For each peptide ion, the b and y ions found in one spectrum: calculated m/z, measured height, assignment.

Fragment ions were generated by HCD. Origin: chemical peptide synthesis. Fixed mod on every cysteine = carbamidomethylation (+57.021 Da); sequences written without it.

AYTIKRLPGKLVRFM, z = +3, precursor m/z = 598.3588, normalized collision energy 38
(150.058; 138) <y1>,(235.108; 245) <b2>,(336.155; 108) <b3>,(552.296; 98) <y4>,(608.871; 69) <y10²⁺>,(665.380; 184) <y5>,
(672.918; 625) <y11²⁺>,(729.461; 373) <y12²⁺>,(779.984; 999) <y13²⁺>,(850.497; 73) <y7>,(861.516; 66) <y14²⁺>,(947.549; 173) <y8>

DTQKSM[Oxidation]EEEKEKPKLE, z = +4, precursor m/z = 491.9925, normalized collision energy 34
(148.060; 839) <y1>,(217.082; 573) <b2>,(243.650; 131) <y4²⁺>,(261.145; 437) <y2>,(307.697; 43) <y5²⁺>,(345.140; 41) <b3>,
(354.155; 13) <b6²⁺>,(372.219; 71) <y6²⁺>,(389.239; 118) <y3>,(436.266; 312) <y7²⁺>,(469.234; 27) <y11³⁺>,(473.235; 71) <b4>,
(486.292; 999) <y4>,(498.245; 193) <y12³⁺>,(500.787; 339) <y8²⁺>,(540.943; 844) <y13³⁺>,(560.267; 102) <b5>,(565.309; 242) <y9²⁺>,
(568.942; 38) <b14³⁺>,(583.629; 256) <y14³⁺>,(606.636; 70) <b15³⁺>,(614.387; 231) <y5>,(617.312; 276) <y15³⁺>,(629.830; 328) <y10²⁺>,
(703.348; 97) <y11²⁺>,(743.430; 177) <y6>,(746.864; 440) <y12²⁺>,(810.911; 145) <y13²⁺>,(871.525; 70) <y7>,(1000.567; 22) <y8>

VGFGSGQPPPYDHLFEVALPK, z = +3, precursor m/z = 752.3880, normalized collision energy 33
(147.113; 75) <y1>,(157.097; 68) <b2>,(244.166; 999) <y2>,(304.166; 37) <b3>,(357.250; 90) <y3>,(361.187; 39) <b4>,
(428.287; 40) <y4>,(448.219; 24) <b5>,(505.241; 14) <b6>,(527.355; 29) <y5>,(633.299; 82) <b7>,(656.398; 21) <y6>,
(666.353; 5) <y11²⁺>,(714.880; 116) <y12²⁺>,(730.352; 11) <b8>,(763.406; 381) <y13²⁺>,(803.466; 69) <y7>,(811.932; 744) <y14²⁺>,
(864.904; 4) <b16²⁺>,(904.473; 9) <y16²⁺>,(916.550; 27) <y8>,(947.989; 11) <y17²⁺>,(976.499; 17) <y18²⁺>,(1053.609; 49) <y9>,
(1078.544; 9) <y20²⁺>,(1168.636; 17) <y10>,(1331.699; 11) <y11>,(1428.752; 66) <y12>,(1525.805; 48) <y13>,(1622.858; 32) <y14>

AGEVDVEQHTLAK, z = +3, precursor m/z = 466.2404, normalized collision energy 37
(129.066; 999) <b2>,(147.113; 553) <y1>,(218.150; 569) <y2>,(258.108; 605) <b3>,(285.174; 43) <y5²⁺>,(331.234; 240) <y3>,
(349.203; 26) <y6²⁺>,(357.177; 53) <b4>,(413.725; 127) <y7²⁺>,(432.282; 484) <y4>,(463.259; 250) <y8²⁺>,(472.204; 57) <b5>,
(520.772; 301) <y9²⁺>,(569.341; 490) <y5>,(571.272; 16) <b6>,(634.828; 4) <y11²⁺>,(663.338; 55) <y12²⁺>,(697.399; 269) <y6>,
(700.315; 4) <b7>,(826.442; 521) <y7>,(925.510; 190) <y8>,(1040.537; 290) <y9>,(1139.605; 34) <y10>,(1179.564; 4) <b11>

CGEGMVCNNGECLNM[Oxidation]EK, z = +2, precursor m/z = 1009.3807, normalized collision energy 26
(147.113; 49) <y1>,(218.059; 75) <b2>,(276.155; 76) <y2>,(347.102; 431) <b3>,(404.123; 101) <b4>,(423.191; 186) <y3>,
(535.164; 396) <b5>,(537.234; 372) <y4>,(634.232; 594) <b6>,(650.318; 194) <y5>,(742.302; 96) <y12²⁺>,(794.263; 60) <b7>,
(810.348; 399) <y6>,(836.333; 95) <y14²⁺>,(900.855; 201) <y15²⁺>,(939.391; 70) <y7>,(996.412; 483) <y8>,(1110.455; 279) <y9>,
(1208.413; 84) <b11>,(1224.498; 411) <y10>,(1384.529; 999) <y11>,(1481.528; 79) <b13>,(1483.597; 500) <y12>,(1671.659; 68) <y14>

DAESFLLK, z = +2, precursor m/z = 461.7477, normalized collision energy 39
(147.113; 797) <y1>,(187.071; 771) <b2>,(260.197; 999) <y2>,(260.678; 7) <y4²⁺>,(316.114; 61) <b3>,(373.281; 396) <y3>,
(403.146; 22) <b4>,(520.349; 163) <y4>,(607.381; 436) <y5>,(736.424; 253) <y6>,(807.461; 24) <y7>

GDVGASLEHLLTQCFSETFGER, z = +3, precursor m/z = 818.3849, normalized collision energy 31
(173.056; 123) <b2>,(175.119; 248) <y1>,(272.124; 142) <b3>,(329.146; 129) <b4>,(361.183; 142) <y3>,(400.183; 133) <b5>,
(487.215; 102) <b6>,(508.251; 243) <y4>,(609.299; 397) <y5>,(738.342; 460) <y6>,(825.374; 999) <y7>,(862.907; 189) <y14²⁺>,
(972.442; 609) <y8>,(973.452; 226) <b18²⁺>,(979.484; 195) <b10>,(983.970; 166) <y16²⁺>,(1027.486; 362) <y17²⁺>,(1063.005; 184) <y18²⁺>,
(1091.515; 639) <y19²⁺>,(1132.473; 620) <y9>,(1193.616; 133) <b12>,(1361.579; 200) <y11>,(1474.663; 129) <y12>,(1481.705; 89) <b14>

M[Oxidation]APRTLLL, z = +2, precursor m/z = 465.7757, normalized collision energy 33
(132.102; 596) <y1>,(219.080; 164) <b2>,(245.186; 201) <y2>,(287.144; 122) <b5²⁺>,(343.686; 56) <b6²⁺>,(400.228; 49) <b7²⁺>,
(573.281; 193) <b5>,(615.419; 29) <y5>,(686.365; 877) <b6>,(712.472; 999) <y6>,(783.509; 115) <y7>,(799.449; 393) <b7>

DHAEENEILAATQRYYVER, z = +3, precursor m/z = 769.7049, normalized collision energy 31
(175.119; 201) <y1>,(253.093; 893) <b2>,(304.162; 7) <y2>,(324.130; 251) <b3>,(403.230; 8) <y3>,(453.173; 95) <b4>,
(469.696; 10) <b8²⁺>,(557.786; 10) <y8²⁺>,(566.293; 15) <y4>,(582.215; 49) <b5>,(593.304; 29) <y9²⁺>,(628.823; 62) <y10²⁺>,
(685.365; 64) <y11²⁺>,(696.258; 18) <b6>,(729.357; 30) <y5>,(741.907; 122) <y12²⁺>,(789.879; 6) <b14²⁺>,(806.428; 78) <y13²⁺>,
(825.301; 52) <b7>,(863.450; 229) <y14²⁺>,(927.971; 296) <y15²⁺>,(938.385; 25) <b8>,(992.492; 518) <y16²⁺>,(1013.516; 8) <y7>,
(1028.011; 999) <y17²⁺>,(1051.469; 13) <b9>,(1066.998; 8) <b18²⁺>

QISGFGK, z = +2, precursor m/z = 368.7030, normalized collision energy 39
(147.113; 480) <y1>,(204.134; 999) <y2>,(351.203; 276) <y3>,(408.224; 207) <y4>,(495.256; 326) <y5>,(590.293; 11) <b6>,
(608.340; 11) <y6>

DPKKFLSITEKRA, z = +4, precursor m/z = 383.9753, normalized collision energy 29
(187.629; 52) <y3²⁺>,(213.087; 33) <b2>,(246.156; 102) <y2>,(252.150; 13) <y4²⁺>,(268.824; 14) <y7³⁺>,(302.674; 238) <y5²⁺>,
(306.519; 42) <y8³⁺>,(308.676; 10) <b5²⁺>,(341.182; 27) <b3>,(359.216; 187) <y6²⁺>,(365.218; 23) <b6²⁺>,(374.251; 404) <y3>,
(398.240; 75) <y10³⁺>,(402.732; 999) <y7²⁺>,(440.938; 487) <y11³⁺>,(459.274; 499) <y8²⁺>,(465.276; 19) <b8²⁺>,(469.277; 23) <b4>,
(473.289; 604) <y12³⁺>,(503.294; 321) <y4>,(532.809; 148) <y9²⁺>,(596.856; 193) <y10²⁺>,(604.341; 605) <y5>,(616.345; 29) <b5>,
(660.904; 60) <y11²⁺>,(717.425; 80) <y6>,(804.457; 102) <y7>,(917.541; 20) <y8>,(1064.610; 10) <y9>